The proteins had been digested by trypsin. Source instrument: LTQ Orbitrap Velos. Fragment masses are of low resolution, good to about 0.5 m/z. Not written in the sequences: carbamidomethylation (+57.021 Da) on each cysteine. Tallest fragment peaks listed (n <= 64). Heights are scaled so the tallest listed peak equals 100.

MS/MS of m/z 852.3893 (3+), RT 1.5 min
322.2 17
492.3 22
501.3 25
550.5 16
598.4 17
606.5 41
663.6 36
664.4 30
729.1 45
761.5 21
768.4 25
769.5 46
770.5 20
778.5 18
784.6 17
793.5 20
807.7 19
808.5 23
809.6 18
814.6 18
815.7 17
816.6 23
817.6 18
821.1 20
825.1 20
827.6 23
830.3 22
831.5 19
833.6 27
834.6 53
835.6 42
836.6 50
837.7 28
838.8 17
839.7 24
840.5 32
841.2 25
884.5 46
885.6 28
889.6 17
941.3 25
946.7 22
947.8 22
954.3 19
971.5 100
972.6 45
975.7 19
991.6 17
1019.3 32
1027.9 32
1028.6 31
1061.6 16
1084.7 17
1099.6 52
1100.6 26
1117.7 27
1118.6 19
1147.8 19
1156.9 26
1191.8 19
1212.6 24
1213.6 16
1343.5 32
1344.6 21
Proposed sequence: DQSGIYNYDSSLLQSDYNGLFR
Est. probability: 99%
Alternative assignments: none in contention
Bond coverage: 13 of 21; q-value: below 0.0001; Precursor neutral mass: 2554.146 Da; Order not fixed by the main ion series: D1-Q2, S3-G4, Y8-S11, G19-L20, F21-R22
Peak annotations:
y_2	322.2
y_4	492.3
y_5	606.5
y_6	769.5
y_7	884.5
y_8	971.5
y_9	1099.6
y_9++	550.5
y_11++	663.6
y_15++	889.6
y_16++	946.7
y_17++	1027.9
y_18++	1084.7
y_20++	1156.9
b_5	501.3
b_7	778.5
b_13++	729.1
b_15++	836.6
b_17++	975.7
b_20++	1117.7
b_15-H2O++	827.6
b_11-H2O or y_10	1212.6
y_6 iso1	770.5
y_7 iso1	885.6
y_8 iso1	972.6
y_9 iso1	1100.6